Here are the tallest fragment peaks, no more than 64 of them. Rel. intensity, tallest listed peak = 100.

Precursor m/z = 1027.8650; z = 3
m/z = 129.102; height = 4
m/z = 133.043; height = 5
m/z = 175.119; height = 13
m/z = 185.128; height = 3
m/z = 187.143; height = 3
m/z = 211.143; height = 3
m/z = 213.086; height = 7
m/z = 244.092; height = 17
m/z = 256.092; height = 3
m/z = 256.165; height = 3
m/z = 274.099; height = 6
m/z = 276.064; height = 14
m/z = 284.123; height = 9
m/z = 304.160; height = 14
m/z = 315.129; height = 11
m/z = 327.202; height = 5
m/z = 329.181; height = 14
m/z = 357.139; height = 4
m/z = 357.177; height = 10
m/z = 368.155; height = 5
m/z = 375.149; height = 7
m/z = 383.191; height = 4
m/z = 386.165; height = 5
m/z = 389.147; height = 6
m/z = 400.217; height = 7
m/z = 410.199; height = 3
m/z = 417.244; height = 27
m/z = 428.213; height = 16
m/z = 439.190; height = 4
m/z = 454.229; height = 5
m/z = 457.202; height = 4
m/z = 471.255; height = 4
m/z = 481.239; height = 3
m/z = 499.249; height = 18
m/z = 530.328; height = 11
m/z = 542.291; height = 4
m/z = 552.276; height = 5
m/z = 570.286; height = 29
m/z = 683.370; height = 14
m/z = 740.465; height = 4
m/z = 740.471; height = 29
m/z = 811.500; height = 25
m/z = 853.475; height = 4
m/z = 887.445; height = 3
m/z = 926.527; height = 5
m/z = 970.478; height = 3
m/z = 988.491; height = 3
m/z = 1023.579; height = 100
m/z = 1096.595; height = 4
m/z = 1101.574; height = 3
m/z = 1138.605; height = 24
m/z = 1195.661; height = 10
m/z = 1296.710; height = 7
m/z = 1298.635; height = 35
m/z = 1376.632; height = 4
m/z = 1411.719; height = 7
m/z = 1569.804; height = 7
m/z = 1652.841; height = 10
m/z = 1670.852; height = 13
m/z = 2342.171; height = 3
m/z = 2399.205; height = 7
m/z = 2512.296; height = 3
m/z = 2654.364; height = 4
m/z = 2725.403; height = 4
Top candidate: AGDIAAAIGLKDVTTGDTLC[+57.0215]DPDAPIILER [99%]
Chemical formula: C132H221N35O47S
Monoisotopic mass: 3080.5700 Da
Precursor mass error: +1.0 ppm
Backbone bonds with an ion: 23 of 29
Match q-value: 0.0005
Species: Escherichia coli
Precursor neutral mass: 3080.573 Da
Marked peaks:
m/z = 129.102; height = 4; id = ?
m/z = 133.043; height = 5; id = C(cam) immonium
m/z = 175.119; height = 13; id = y1+
m/z = 185.128; height = 3; id = int. IA
m/z = 187.143; height = 3; id = ?
m/z = 211.143; height = 3; id = int. PI
m/z = 213.086; height = 7; id = int. DP
m/z = 244.092; height = 17; id = b3+
m/z = 256.092; height = 3; id = ?
m/z = 256.165; height = 3; id = int. IAA
m/z = 274.099; height = 6; id = ?
m/z = 276.064; height = 14; id = int. C[+57.0215]D
m/z = 284.123; height = 9; id = int. PDA
m/z = 304.160; height = 14; id = y2+
m/z = 315.129; height = 11; id = ?
m/z = 327.202; height = 5; id = int. IAAA
m/z = 329.181; height = 14; id = a4+
m/z = 357.139; height = 4; id = ?
m/z = 357.177; height = 10; id = b4+
m/z = 368.155; height = 5; id = ?
m/z = 375.149; height = 7; id = int. TTGD
m/z = 383.191; height = 4; id = ?
m/z = 386.165; height = 5; id = ?
m/z = 389.147; height = 6; id = int. LC[+57.0215]D
m/z = 400.217; height = 7; id = y3-NH3+
m/z = 410.199; height = 3; id = b5-H2O+
m/z = 417.244; height = 27; id = y3+
m/z = 428.213; height = 16; id = b5+
m/z = 439.190; height = 4; id = ?
m/z = 454.229; height = 5; id = ?
m/z = 457.202; height = 4; id = ?
m/z = 471.255; height = 4; id = a6+
m/z = 481.239; height = 3; id = b6-H2O+
m/z = 499.249; height = 18; id = b6+
m/z = 530.328; height = 11; id = y4+
m/z = 542.291; height = 4; id = a7+
m/z = 552.276; height = 5; id = b7-H2O+
m/z = 570.286; height = 29; id = b7+
m/z = 683.370; height = 14; id = b8+
m/z = 740.465; height = 4; id = y6+
m/z = 740.471; height = 29; id = ?
m/z = 811.500; height = 25; id = y7+
m/z = 853.475; height = 4; id = b10+
m/z = 887.445; height = 3; id = ?
m/z = 926.527; height = 5; id = y8+
m/z = 970.478; height = 3; id = ?
m/z = 988.491; height = 3; id = ?
m/z = 1023.579; height = 100; id = y9+
m/z = 1096.595; height = 4; id = b12+
m/z = 1101.574; height = 3; id = ?
m/z = 1138.605; height = 24; id = y10+
m/z = 1195.661; height = 10; id = b13+
m/z = 1296.710; height = 7; id = b14+
m/z = 1298.635; height = 35; id = y11+
m/z = 1376.632; height = 4; id = ?
m/z = 1411.719; height = 7; id = y12+
m/z = 1569.804; height = 7; id = b17+
m/z = 1652.841; height = 10; id = b18-H2O+
m/z = 1670.852; height = 13; id = b18+
m/z = 2342.171; height = 3; id = y21+
m/z = 2399.205; height = 7; id = y22+
m/z = 2512.296; height = 3; id = y23+
m/z = 2654.364; height = 4; id = y25+
m/z = 2725.403; height = 4; id = y26+

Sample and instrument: The biological source of the sample is Escherichia coli. The protein sample was treated with trypsin for digestion. Mass spectrometer used: Q Exactive Plus. These are deconvoluted peaks, so an ion of higher charge, the precursor included, can appear at its 1+ m/z.